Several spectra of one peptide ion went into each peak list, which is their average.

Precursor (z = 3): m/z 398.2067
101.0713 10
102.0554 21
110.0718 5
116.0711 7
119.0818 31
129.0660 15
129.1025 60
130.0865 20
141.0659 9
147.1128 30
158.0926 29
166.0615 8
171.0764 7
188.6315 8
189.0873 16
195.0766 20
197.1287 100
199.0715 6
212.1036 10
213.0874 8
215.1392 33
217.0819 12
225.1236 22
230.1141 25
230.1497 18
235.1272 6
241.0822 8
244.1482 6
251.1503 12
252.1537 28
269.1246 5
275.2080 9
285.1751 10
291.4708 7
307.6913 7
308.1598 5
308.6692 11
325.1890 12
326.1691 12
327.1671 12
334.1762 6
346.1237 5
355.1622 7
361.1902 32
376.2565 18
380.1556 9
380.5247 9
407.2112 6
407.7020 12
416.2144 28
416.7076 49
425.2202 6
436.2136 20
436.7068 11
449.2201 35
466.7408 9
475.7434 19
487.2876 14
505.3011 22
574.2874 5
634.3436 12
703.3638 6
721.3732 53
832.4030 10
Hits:
1. ELTQSEETKK - very strong
Calculated monoisotopic mass: 1191.5983 Da
Matched intensity: 56%
Bond coverage: 8 of 9
From protein: Putative glucose-6-phosphate 1-epimerase (yeaD, P39173)
Position in protein: 120-129
Fragment assignments: y1-H2O at 129.1025, y6 at 721.3732, y7-NH3^2+ at 416.7076, a2 at 215.1392, y6^2+ at 361.1902, y1 at 147.1128, y7-H2O^2+ at 416.2144, int(TQ) at 230.1141, y4 at 505.3011, b2-H2O at 225.1236, a1 at 102.0554, y1-NH3 at 130.0865, y8^2+ at 475.7434, y3 at 376.2565, int(TK) at 230.1497, int(SE-CO) at 189.0873, y4-H2O at 487.2876, b3-H2O at 326.1691, int(SE) at 217.0819, y5 at 634.3436, y5-H2O^2+ at 308.6692, imm. Q at 101.0713, int(TQ-H2O) at 212.1036, y7-NH3 at 832.4030, y2 at 275.2080, y8-H2O^2+ at 466.7408, y3^2+ at 188.6315, y7^2+ at 425.2202, int(SE-H2O) at 199.0715, y6-H2O at 703.3638, y4-H2O^2+ at 244.1482, int(SEE) at 346.1237

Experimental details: Taxon: Escherichia coli. These are HCD spectra.